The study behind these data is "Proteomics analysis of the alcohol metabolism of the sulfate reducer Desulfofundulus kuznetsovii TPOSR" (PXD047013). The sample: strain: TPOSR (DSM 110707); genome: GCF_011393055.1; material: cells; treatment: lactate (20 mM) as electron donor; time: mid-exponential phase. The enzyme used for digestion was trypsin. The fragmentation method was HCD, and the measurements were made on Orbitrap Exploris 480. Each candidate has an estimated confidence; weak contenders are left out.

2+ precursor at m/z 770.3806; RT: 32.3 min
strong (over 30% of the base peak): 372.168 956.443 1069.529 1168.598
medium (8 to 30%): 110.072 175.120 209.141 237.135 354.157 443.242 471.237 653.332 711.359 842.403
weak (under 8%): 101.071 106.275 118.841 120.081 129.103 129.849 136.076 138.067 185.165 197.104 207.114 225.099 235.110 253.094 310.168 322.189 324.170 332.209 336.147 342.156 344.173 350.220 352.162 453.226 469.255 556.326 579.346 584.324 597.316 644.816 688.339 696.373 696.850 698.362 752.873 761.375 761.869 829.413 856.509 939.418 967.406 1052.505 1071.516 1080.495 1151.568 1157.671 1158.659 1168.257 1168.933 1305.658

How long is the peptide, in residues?
12 residues long.

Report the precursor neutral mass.
First m/z − 1.00728, then × 2: 1538.747 Da.

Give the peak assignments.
{"y1": 175.120, "y2": 322.189, "y3": 469.255, "y4": 597.316, "y5": 711.359, "y6": 842.403, "y7": 956.443, "y8": 1069.529, "y9": 1168.598, "y10": 1305.658, "y10²⁺": 653.332, "y11²⁺": 696.850, "b2": 235.110, "b3": 372.168, "b4": 471.237, "b5": 584.324, "b6": 698.362, "b7": 829.413, "b9": 1071.516, "y7-NH3": 939.418, "y8-NH3": 1052.505, "y9-NH3": 1151.568, "y10-NH3²⁺": 644.816, "y11-NH3²⁺": 688.339, "b3-H2O": 354.157, "b4-H2O": 453.226, "a2": 207.114, "a3": 344.173, "a4": 443.242, "a5": 556.326, "precursor-H2O²⁺": 761.375, "precursor-NH3²⁺": 761.869, "internal SH-CO": 197.104, "internal HV-CO": 209.141, "internal SH": 225.099, "internal HV": 237.135, "internal SHV": 324.170, "internal HVI": 350.220, "imm. Q": 101.071, "imm. H": 110.072, "imm. F": 120.081}

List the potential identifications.
1. FSHVINMNQFFR - very strong

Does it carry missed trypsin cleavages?
None were missed.

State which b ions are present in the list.
b2, b3, b4, b5, b6, b7 and b9.